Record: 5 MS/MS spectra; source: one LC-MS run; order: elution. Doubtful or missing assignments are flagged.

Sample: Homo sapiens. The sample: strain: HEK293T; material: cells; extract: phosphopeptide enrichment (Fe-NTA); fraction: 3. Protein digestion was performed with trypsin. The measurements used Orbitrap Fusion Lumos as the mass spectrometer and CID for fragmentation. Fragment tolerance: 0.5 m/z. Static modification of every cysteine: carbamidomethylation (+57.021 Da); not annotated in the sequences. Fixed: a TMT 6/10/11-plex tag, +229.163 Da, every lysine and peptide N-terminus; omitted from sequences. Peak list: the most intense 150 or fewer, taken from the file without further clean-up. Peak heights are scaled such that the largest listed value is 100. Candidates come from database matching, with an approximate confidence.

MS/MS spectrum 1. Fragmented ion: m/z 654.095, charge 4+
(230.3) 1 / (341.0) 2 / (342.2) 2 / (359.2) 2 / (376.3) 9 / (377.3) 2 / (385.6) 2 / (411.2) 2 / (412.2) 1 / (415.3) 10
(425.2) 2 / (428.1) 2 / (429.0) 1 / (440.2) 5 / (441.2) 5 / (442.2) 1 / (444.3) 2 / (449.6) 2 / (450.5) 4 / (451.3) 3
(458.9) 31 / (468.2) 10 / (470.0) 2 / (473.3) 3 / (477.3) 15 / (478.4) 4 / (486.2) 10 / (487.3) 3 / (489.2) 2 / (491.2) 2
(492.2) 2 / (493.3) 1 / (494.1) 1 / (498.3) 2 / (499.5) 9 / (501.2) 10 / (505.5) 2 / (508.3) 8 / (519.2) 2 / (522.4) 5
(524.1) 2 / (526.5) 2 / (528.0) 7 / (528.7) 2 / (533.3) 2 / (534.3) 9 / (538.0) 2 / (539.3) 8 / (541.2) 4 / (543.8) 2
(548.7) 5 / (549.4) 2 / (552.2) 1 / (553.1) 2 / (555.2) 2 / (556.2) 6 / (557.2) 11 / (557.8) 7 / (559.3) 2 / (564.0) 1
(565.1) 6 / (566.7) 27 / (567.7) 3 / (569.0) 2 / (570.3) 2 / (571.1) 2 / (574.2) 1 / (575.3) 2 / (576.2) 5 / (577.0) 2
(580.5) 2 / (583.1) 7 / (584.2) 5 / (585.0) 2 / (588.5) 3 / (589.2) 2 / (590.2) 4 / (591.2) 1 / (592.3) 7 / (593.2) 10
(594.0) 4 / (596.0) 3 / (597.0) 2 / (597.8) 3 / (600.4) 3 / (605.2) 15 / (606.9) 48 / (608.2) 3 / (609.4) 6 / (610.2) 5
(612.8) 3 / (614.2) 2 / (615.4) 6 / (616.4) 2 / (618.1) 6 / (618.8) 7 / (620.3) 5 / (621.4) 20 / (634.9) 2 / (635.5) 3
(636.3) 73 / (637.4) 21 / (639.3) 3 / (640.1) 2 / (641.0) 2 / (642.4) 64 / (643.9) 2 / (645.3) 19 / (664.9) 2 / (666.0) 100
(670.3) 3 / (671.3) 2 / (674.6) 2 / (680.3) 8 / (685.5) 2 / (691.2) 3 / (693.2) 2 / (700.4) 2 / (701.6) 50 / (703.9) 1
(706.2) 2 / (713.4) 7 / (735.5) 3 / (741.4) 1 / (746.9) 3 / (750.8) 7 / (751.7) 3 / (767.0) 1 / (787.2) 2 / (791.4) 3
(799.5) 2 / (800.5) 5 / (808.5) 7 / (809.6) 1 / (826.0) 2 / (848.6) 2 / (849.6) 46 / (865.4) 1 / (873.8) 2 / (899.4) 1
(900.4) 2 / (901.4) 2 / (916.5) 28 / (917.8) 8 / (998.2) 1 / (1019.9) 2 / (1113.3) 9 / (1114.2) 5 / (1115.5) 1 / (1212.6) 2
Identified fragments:
- y1, 376.3
- y2, 477.3
- y3, 576.2
- y6, 916.5
- y6^2+, 458.9
- y8^2+, 666.0
- y9^2+, 701.6
- y9^3+, 468.2
- y10^3+, 501.2
- y11^2+, 808.5
- y11^3+, 539.3
- b7, 1113.3
- b8^2+, 606.9
- b9^2+, 642.4
- b11^2+, 849.6
- b6-H3PO4, 900.4
- b7-H3PO4^2+, 508.3
- b9-H3PO4^2+, 593.2
- b11-H3PO4^2+, 800.5
- y1 iso1, 377.3
- y2 iso1, 478.4
- b7 iso1, 1114.2
Top candidate: EEETS[+79.9663]IDVAGKPNEVTK (0.60) / EEET[+79.9663]SIDVAGKPNEVTK (0.40)
Too few site-determining ions to place the modification firmly.
Species: Homo sapiens

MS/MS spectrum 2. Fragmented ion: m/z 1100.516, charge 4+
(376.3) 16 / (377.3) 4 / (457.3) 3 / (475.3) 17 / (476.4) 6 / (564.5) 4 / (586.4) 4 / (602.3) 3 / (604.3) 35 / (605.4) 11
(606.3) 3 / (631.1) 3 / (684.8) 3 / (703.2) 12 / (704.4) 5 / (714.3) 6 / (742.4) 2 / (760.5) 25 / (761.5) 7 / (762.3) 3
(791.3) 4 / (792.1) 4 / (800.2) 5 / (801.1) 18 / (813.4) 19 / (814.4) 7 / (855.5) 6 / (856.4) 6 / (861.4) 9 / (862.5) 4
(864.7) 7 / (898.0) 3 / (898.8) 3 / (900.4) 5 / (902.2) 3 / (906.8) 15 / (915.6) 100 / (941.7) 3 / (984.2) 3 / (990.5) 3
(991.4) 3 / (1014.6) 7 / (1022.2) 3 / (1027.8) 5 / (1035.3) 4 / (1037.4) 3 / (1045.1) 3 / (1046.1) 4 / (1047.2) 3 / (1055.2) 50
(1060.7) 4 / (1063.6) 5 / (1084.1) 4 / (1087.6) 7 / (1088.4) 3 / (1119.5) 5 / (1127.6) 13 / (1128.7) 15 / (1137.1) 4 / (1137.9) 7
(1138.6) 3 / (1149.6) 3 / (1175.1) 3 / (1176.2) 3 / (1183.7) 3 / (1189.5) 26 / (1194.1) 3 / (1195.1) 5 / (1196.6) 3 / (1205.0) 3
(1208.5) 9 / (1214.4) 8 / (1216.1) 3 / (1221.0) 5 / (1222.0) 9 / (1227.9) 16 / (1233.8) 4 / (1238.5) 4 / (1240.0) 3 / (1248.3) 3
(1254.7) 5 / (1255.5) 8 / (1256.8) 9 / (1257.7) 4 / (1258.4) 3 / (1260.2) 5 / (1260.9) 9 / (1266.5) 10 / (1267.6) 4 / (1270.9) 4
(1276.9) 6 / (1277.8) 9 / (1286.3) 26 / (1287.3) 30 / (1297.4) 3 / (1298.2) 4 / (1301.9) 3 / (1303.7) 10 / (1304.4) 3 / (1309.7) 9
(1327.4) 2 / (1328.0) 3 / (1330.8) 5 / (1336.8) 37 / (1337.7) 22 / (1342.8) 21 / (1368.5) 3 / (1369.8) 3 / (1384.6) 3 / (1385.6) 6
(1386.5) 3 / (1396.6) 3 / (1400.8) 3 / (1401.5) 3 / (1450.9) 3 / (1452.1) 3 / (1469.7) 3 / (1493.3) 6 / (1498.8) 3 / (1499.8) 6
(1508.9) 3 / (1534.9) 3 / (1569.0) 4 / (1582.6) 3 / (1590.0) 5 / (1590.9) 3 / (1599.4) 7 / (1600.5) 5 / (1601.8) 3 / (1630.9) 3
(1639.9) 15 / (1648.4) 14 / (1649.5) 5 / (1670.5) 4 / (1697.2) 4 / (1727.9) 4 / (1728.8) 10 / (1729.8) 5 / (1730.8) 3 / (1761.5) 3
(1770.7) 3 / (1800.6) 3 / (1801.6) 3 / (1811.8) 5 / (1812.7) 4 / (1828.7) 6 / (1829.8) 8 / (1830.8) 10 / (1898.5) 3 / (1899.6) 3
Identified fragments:
- y1, 376.3
- y2, 475.3
- y3, 604.3
- y5, 760.5
- y20^2+, 1286.3
- y21^2+, 1336.8
- b5, 714.3
- b6, 813.4
- b7, 900.4
- b10, 1255.5
- b11, 1384.6
- b12, 1498.8
- b14, 1727.9
- b21^2+, 1256.8
- y3-H2O, 586.4
- y8-H3PO4, 1087.6
- y9-H2O, 1266.5
- y10-NH3, 1396.6
- y31-H3PO4^2+, 1829.8
- b9 or b19^2+, 1127.6
- y1 iso1, 377.3
- y2 iso1, 476.4
- y3 iso1, 605.4
- y5 iso1, 761.5
- b6 iso1, 814.4
Top candidate: VQGEAVSNIQENTQTPTVQEESEEEEVDET[+79.9663]GVEVK (0.55) / VQGEAVSNIQENTQTPTVQEES[+79.9663]EEEEVDETGVEVK (0.40)
Too few site-determining ions to place the modification firmly.
Species: Homo sapiens

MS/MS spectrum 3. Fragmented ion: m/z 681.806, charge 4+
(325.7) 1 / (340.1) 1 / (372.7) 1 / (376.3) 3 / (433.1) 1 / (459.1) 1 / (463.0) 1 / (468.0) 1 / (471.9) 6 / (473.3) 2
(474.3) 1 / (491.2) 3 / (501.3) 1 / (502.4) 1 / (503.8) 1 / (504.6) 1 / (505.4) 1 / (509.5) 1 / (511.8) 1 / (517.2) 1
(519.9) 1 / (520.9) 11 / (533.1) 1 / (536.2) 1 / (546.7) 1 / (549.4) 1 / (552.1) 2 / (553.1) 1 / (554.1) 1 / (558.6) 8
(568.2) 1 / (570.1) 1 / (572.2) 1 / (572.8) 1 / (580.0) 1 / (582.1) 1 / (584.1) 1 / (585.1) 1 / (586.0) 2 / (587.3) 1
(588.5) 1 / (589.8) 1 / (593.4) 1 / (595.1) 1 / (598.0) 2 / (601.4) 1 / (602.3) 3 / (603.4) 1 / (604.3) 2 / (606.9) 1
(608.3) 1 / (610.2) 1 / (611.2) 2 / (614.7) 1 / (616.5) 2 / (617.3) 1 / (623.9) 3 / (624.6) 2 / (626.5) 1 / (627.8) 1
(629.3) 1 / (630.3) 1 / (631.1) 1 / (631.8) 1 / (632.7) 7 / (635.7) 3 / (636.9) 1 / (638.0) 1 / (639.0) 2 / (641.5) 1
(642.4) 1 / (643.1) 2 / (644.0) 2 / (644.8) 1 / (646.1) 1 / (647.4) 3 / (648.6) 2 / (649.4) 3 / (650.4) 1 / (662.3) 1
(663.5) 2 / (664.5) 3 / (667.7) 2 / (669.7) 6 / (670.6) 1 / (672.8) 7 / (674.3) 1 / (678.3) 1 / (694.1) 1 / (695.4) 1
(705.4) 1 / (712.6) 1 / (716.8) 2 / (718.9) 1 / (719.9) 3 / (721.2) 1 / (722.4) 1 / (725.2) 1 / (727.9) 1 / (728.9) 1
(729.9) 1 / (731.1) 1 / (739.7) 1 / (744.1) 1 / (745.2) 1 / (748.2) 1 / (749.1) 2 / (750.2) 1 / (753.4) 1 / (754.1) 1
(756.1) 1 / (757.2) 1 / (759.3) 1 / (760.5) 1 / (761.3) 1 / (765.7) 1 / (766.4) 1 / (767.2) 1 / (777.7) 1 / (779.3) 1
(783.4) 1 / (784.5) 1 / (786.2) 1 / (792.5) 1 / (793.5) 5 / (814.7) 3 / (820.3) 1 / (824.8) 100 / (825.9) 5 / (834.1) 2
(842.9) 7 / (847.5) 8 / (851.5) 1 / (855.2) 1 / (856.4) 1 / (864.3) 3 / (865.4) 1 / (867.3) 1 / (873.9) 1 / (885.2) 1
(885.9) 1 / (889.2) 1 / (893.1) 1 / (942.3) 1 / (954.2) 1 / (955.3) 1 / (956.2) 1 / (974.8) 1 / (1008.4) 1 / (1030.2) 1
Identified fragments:
- y1, 376.3
- y2, 491.2
- y7^2+, 520.9
- y9^2+, 644.0
- b11^2+, 719.9
- b12^2+, 793.5
- y2-H2O, 473.3
- y7-H3PO4^2+, 471.9
- y11-H3PO4^2+, 716.8
- y2-H2O iso1, 474.3
Top candidate: AS[+79.9663]PITNDGEDEFVPS[+79.9663]DGLDK (0.75) / ASPIT[+79.9663]NDGEDEFVPS[+79.9663]DGLDK (0.15)
Too few site-determining ions to place the modification firmly.
Species: Homo sapiens

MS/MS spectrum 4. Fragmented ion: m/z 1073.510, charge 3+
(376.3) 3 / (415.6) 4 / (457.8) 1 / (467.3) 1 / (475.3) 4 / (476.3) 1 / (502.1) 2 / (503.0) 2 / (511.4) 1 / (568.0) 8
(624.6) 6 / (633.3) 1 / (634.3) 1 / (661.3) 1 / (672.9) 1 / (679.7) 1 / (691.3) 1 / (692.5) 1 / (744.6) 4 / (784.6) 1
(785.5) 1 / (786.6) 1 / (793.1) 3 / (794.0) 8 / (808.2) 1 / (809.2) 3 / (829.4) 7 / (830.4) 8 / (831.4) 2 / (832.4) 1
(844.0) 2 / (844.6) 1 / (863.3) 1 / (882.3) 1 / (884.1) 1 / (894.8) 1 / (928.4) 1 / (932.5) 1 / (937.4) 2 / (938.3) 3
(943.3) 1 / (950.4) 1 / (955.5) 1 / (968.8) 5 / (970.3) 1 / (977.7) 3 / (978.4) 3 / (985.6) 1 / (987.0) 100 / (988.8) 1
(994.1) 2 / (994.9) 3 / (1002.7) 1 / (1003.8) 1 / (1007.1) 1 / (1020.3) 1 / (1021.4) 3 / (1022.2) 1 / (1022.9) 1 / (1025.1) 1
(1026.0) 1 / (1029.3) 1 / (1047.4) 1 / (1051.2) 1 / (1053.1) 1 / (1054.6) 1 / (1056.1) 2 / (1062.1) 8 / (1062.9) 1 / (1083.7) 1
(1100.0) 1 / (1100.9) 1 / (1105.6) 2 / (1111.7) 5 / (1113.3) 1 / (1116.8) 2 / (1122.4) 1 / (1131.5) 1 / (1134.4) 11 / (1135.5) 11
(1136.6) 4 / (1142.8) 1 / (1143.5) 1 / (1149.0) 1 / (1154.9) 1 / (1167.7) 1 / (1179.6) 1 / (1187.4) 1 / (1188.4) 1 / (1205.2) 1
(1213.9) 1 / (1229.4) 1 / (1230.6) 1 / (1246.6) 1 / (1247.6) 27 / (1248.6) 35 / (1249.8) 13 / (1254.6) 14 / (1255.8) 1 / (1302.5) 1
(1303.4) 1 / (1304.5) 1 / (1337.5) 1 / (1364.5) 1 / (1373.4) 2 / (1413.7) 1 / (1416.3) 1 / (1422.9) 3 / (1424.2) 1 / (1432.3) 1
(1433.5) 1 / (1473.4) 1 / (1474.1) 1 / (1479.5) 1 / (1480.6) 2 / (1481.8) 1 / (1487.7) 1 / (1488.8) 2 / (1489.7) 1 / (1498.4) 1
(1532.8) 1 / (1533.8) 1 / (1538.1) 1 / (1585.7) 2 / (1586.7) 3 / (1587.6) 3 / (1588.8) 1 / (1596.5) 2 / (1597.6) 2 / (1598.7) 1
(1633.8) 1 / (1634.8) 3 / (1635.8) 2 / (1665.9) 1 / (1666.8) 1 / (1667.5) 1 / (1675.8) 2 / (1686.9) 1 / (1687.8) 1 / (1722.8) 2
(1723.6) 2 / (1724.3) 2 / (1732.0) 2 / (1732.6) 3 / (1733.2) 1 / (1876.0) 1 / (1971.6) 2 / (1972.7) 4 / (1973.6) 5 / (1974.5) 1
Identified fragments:
- y1, 376.3
- y2, 475.3
- y15^2+, 938.3
- y19^2+, 1135.5
- b9, 1021.4
- b10, 1134.4
- b11, 1247.6
- y2 iso1, 476.3
Top candidate: DSGSDTASAIIPSTTPS[+79.9663]VDSDDESVVK (0.50) / DSGSDTASAIIPSTTPSVDS[+79.9663]DDESVVK (0.40) / DSGSDTASAIIPSTTPSVDSDDES[+79.9663]VVK (0.05)
Too few site-determining ions to place the modification firmly.
Species: Homo sapiens

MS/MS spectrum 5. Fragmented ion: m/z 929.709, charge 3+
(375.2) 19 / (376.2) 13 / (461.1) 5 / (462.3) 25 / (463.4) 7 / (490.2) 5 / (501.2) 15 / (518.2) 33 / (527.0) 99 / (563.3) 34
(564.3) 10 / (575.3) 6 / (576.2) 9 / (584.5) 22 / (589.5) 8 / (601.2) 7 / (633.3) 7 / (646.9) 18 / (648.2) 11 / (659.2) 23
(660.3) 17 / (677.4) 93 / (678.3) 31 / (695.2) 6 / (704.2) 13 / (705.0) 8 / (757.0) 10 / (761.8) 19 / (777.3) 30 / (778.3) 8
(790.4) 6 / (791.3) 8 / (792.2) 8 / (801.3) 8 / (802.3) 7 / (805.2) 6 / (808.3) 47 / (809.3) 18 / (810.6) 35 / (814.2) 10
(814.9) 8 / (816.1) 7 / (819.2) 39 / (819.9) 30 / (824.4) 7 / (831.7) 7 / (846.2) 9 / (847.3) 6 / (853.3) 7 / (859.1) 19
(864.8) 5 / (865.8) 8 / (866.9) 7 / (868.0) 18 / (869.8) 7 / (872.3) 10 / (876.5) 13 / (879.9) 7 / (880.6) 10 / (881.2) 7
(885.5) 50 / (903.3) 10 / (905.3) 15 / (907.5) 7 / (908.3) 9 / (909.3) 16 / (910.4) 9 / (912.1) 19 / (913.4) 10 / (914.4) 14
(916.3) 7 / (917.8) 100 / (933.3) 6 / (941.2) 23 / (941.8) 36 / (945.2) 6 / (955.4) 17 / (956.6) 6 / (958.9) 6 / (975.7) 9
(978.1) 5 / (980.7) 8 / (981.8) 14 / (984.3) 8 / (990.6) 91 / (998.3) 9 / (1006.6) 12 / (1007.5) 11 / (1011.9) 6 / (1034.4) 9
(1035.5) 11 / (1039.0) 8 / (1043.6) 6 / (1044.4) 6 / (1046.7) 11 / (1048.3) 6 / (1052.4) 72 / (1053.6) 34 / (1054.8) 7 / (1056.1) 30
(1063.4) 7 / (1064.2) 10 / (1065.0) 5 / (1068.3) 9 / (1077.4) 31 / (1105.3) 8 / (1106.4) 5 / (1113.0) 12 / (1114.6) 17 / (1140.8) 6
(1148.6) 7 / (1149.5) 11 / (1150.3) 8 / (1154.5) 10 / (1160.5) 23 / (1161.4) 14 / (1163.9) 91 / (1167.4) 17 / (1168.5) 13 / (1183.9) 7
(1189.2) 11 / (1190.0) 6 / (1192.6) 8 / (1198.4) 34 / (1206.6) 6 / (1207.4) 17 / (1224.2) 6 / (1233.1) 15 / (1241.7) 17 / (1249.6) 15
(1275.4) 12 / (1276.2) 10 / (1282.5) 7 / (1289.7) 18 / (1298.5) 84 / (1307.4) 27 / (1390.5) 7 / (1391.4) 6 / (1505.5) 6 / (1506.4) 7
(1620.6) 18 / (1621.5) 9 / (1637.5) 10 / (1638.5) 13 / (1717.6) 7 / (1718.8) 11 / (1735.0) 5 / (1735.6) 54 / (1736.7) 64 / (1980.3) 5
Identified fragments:
- y3, 375.2
- y4, 462.3
- y5, 563.3
- y6, 677.4
- y7, 808.3
- y8, 955.4
- y9, 1052.4
- y9^2+, 527.0
- y10^2+, 584.5
- y11, 1282.5
- y13^2+, 757.0
- y14^2+, 814.2
- b3, 501.2
- b4, 648.2
- b5, 777.3
- b8, 1160.5
- b9, 1275.4
- b10, 1390.5
- b11, 1505.5
- b12, 1620.6
- b12^2+, 810.6
- b13, 1735.6
- b15^2+, 990.6
- b16^2+, 1056.1
- b17^2+, 1113.0
- b18^2+, 1163.9
- b19^2+, 1207.4
- y7-H2O, 790.4
- y7-NH3, 791.3
- y9-H2O, 1034.4
- y9-NH3, 1035.5
- y10-H2O, 1149.5
- y15-H2O^2+, 869.8
- y16-H3PO4^2+, 913.4
- b11-H3PO4^2+, 704.2
- b12-H3PO4^2+, 761.8
- b13-H2O, 1717.6
- b13-H3PO4^2+, 819.2
- b14-H3PO4^2+, 868.0
- b15-H3PO4^2+, 941.8
- b18-H3PO4^2+, 1114.6
- b18-H2O^2+, 1154.5
- y4 iso1, 463.4
- y5 iso1, 564.3
- y6 iso1, 678.3
- b5 iso1, 778.3
- y7 iso1, 809.3
- y9 iso1, 1053.6
- y10-H2O iso1, 1150.3
- b8 iso1, 1161.4
- b9 iso1, 1276.2
- b10 iso1, 1391.4
- b12 iso1, 1621.5
- b13 iso1, 1736.7
Top candidate: GVDFESS[+79.9663]EDDDDDPFMNTSSLR (0.50) / GVDFES[+79.9663]SEDDDDDPFMNTSSLR (0.50)
Too few site-determining ions to place the modification firmly.
Species: Homo sapiens